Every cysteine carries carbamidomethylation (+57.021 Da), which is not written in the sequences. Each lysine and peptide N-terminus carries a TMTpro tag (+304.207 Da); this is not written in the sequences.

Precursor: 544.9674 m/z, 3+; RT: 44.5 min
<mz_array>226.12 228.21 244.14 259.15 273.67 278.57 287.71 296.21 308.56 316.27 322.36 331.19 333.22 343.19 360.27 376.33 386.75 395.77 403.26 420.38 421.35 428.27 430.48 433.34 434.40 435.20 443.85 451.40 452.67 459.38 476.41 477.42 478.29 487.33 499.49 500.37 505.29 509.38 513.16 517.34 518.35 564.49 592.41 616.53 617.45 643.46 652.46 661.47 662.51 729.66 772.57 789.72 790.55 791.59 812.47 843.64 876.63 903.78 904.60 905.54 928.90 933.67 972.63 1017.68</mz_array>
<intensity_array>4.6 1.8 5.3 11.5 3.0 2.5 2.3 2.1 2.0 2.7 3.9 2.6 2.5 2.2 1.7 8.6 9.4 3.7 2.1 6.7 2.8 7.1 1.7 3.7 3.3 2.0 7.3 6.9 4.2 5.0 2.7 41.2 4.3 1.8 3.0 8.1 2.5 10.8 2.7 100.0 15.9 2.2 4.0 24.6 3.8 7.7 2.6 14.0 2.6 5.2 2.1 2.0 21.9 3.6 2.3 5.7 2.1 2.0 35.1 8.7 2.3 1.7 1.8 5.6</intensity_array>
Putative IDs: {"ATPSENLVPSSAR": 0.99}
PTMs: only the fixed ones | Molecular formula: C63[13C]7H118N18[15N]2O24 | Monoisotopic mass: 1631.8803 Da | Precursor error: +0.0 ppm | Intensity explained: 75% | Bond coverage: 9 of 12 | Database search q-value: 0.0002 | From protein: Cleavage and polyadenylation specificity factor subunit 7 (CPSF7, Q8N684) | Location: 202-214 | Measured neutral mass: 1631.880 Da | Order not shown by the fragments: P3-S4, S11-R13
Identified fragments: y5++ (259.15) | y3-NH3+ (316.27) | y3+ (333.22) | b1+ (376.33) | y4-NH3+ (403.26) | y4+ (420.38) | b2-H2O+ (459.38) | b2+ (477.42) | b2+ M+1 (478.29) | y5-NH3+ or b7-H2O++ (500.37) | b7++ (509.38) | y5+ (517.34) | y5+ M+1 (518.35) | y6+ (616.53) | y6+ M+1 (617.45) | b4-H2O+ (643.46) | b4+ (661.47) | b4+ M+1 (662.51) | y7+ (729.66) | b5-H2O+ (772.57) | b5+ (790.55) | b5+ M+1 (791.59) | y8+ (843.64) | b6+ (904.60) | b6+ M+1 (905.54) | y9+ (972.63) | b7+ (1017.68)

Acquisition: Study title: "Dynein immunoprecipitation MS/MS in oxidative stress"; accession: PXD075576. In terms of species, the sample is from Homo sapiens. The study examines how oxidative stress triggers dynein-driven perinuclear clustering of organelles and whether this changes dynein's protein interactions. Dynein was immunoprecipitated from human cells under oxidative stress and control conditions, and co-precipitated proteins were quantified by TMT multiplexing. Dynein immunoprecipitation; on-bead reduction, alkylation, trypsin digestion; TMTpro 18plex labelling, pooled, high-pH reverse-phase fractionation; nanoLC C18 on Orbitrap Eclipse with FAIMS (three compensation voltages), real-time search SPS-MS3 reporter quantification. Digestion protease: trypsin. The fragmentation method was HCD, and the measurements were made on Orbitrap Eclipse. Low-resolution MS/MS; allow 0.5 m/z on fragment masses.